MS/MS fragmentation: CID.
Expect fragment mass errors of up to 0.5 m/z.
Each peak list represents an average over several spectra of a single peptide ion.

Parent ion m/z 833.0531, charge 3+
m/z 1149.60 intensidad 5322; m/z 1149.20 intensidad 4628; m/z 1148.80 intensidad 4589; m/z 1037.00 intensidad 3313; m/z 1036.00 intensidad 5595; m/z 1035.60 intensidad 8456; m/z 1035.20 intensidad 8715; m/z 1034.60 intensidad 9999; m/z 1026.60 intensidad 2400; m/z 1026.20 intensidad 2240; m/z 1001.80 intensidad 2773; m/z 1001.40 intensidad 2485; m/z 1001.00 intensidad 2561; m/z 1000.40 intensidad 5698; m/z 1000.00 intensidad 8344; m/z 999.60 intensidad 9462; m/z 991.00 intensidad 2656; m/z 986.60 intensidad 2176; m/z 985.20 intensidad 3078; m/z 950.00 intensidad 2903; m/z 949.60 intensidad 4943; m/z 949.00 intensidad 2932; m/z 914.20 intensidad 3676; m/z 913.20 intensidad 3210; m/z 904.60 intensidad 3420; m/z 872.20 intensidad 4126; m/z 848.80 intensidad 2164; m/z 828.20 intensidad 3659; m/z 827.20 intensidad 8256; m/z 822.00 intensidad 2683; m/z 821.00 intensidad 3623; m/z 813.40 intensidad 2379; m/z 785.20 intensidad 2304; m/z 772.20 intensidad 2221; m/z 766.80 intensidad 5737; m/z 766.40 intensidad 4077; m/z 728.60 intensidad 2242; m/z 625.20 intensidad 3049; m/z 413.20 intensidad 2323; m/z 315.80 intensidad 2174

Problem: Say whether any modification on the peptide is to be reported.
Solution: Yes. Modification list: carbamidomethylation on C8 and carbamidomethylation on C17.

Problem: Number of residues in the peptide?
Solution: Residue count: 22.

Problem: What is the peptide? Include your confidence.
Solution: SIDIATAC(cam)EHSVLDLSC(cam)PDHTR
Estimated confidence: 99%

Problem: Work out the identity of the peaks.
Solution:
y3: 413.20
y5: 625.20
y6: 785.20
y7: 872.20
y8: 985.20
y15^2+: 913.20
y16^2+: 949.00
y17^2+: 999.60
y18^2+: 1035.20
y20^2+: 1149.20
y20^3+: 766.40
b3: 315.80
b15^2+: 813.40
precursor-H2O^3+: 827.20

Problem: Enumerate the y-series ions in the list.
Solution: y3, y5, y6, y7, y8, y15, y16, y17, y18 and y20.

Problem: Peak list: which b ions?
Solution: b3 and b15.

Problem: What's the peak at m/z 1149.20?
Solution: The peak at m/z 1149.20 is the ion y20^2+, which here means the last 20 residues (DIATACEHSVLDLSCPDHTR), charge 2+.